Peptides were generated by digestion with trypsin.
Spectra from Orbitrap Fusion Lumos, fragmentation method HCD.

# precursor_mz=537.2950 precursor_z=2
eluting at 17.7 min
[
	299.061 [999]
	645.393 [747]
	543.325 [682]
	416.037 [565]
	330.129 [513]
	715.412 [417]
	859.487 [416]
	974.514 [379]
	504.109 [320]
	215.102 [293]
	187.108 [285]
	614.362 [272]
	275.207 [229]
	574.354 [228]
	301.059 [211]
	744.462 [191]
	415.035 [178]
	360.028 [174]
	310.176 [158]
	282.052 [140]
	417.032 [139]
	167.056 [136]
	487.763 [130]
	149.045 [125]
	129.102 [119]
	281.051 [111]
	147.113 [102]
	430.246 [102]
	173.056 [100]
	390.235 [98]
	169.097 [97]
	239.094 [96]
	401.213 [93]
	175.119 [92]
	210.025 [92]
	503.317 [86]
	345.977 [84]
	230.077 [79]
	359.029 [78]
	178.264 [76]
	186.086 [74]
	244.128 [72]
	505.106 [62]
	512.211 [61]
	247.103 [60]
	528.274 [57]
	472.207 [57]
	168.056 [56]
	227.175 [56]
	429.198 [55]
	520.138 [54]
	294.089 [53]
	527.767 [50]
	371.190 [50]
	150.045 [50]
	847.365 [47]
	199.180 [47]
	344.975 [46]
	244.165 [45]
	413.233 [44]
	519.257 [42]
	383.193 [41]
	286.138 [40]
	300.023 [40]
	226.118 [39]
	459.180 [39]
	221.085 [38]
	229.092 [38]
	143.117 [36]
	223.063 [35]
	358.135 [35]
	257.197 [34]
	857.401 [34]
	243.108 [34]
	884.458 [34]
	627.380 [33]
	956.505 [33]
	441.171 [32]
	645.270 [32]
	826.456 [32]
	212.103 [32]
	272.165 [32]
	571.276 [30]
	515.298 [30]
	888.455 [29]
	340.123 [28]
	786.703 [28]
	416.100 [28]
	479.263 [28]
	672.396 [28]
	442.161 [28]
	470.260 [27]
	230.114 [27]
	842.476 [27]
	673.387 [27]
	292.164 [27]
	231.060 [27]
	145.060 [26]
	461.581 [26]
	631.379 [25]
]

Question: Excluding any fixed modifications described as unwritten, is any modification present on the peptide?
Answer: Modifications to report: none.

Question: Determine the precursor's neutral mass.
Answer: Subtract 1.00728 from the m/z and multiply the result by 2: 1072.575 Da.

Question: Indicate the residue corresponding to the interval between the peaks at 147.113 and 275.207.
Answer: The residue matching the gap of 128.094 is lysine (K), residue mass 128.095.

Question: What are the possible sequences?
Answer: VDDVAALDKK (prob. 99%)

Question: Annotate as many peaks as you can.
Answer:
645.393	y6
330.129	b3
859.487	y8
974.514	y9
215.102	b2
187.108	a2
275.207	y2
574.354	y5
744.462	y7
487.763	y9^2
129.102	y1-H2O
147.113	y1
430.246	y8^2
390.235	y3
503.317	y4
429.198	b4
371.190	int. AALD
286.138	int. DVA
257.197	y2-H2O
627.380	y6-H2O
956.505	y9-H2O
571.276	b6
Likely co-fragmented peptide: DGGQTAPASIR/2 at m/z 536.77, with b2 173.056, y1 175.119, b3 230.077, b4 358.135, b5 459.180, y5 543.325, y6 614.362, y7 715.412